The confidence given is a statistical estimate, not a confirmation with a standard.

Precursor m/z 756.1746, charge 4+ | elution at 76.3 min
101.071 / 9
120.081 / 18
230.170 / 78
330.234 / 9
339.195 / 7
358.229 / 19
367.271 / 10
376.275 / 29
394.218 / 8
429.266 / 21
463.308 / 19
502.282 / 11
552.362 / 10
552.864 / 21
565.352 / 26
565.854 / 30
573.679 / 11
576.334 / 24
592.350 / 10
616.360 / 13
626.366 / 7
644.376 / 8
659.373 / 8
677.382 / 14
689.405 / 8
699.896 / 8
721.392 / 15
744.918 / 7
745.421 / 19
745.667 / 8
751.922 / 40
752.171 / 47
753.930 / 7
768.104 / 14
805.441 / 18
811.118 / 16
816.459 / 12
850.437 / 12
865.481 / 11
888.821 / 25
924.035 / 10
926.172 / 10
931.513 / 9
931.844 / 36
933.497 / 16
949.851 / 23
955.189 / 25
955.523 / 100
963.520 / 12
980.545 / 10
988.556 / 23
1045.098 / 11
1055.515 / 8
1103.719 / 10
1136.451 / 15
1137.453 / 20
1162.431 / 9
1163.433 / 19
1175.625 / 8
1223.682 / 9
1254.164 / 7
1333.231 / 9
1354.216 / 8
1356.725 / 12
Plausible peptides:
  [TMT6plex]-QAFTQQIEELK[TMT6plex]RQLEEESK[TMT6plex] - very high, 99%
Modifications: a TMT 6/10/11-plex tag on the N-terminus, a TMT 6/10/11-plex tag on K11 and a TMT 6/10/11-plex tag on K19; Elemental formula: C124[13C]12H224N31[15N]3O42; Mass error: -1.9 ppm; Explained intensity: 47%; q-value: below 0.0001; Protein: Myosin-4 (Myh4, Q5SX39); Species: Mus musculus; Measured neutral mass: 3020.669 Da; Order not shown by the fragments: E9-R12
Matched peaks: 101.071 imm Q; 120.081 imm F; 230.170 tag ion; 330.234 a1+; 358.229 b1+; 376.275 y1+; 429.266 b2+; 463.308 y2+; 576.334 b3+; 592.350 y3+; 616.360 y11+++; 644.376 b12+++; 659.373 y12+++; 677.382 b4+; 721.392 y4+; 751.922 precursor-NH3++++; 752.171 precursor-NH3++++ isotope; 805.441 b5+; 850.437 y5+; 888.821 y18+++; 924.035 y11++; 933.497 b6+; 963.520 y6+; 988.556 y12++; 1045.098 y13++; 1175.625 b8+; 1223.682 y16++

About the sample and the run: The sample material stems from Mus musculus. Conditions of this sample: strain: C57BL/6J; material: quadriceps muscle; extract: TiO2 phosphopeptide enrichment (acetyl-lysine flow-through); sex: female; mixed groups: young, aged, aged + Corylin, pooled reference. Proteins were proteolysed with trypsin. Data were collected on Orbitrap Fusion Lumos.